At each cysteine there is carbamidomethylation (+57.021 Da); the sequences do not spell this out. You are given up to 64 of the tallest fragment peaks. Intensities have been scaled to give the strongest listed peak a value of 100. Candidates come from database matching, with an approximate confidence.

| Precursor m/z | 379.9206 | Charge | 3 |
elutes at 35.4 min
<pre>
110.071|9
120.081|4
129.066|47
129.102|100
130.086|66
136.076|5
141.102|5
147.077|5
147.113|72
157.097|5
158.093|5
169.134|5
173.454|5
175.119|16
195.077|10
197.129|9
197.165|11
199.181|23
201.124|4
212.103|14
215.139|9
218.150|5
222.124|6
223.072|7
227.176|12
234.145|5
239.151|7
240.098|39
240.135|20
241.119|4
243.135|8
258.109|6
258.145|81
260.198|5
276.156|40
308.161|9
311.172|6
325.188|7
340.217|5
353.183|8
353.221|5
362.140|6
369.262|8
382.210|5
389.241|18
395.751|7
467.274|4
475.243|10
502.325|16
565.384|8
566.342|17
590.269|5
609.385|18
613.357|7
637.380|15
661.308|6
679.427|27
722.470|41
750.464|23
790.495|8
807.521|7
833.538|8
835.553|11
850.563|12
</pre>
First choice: unknown
Observed mass: 1136.740 Da

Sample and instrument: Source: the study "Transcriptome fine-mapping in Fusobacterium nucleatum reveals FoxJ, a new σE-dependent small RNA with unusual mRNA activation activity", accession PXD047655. The sample derives from Fusobacterium nucleatum subsp. nucleatum ATCC 23726. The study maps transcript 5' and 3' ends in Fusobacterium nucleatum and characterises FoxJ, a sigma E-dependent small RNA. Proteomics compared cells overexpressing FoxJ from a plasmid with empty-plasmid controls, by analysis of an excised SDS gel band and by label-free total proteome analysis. Sample details: strain: ATCC 23726; material: cells; genome: NZ_CP028109.1. enzyme=trypsin. Data were collected with HCD fragmentation on Orbitrap Fusion.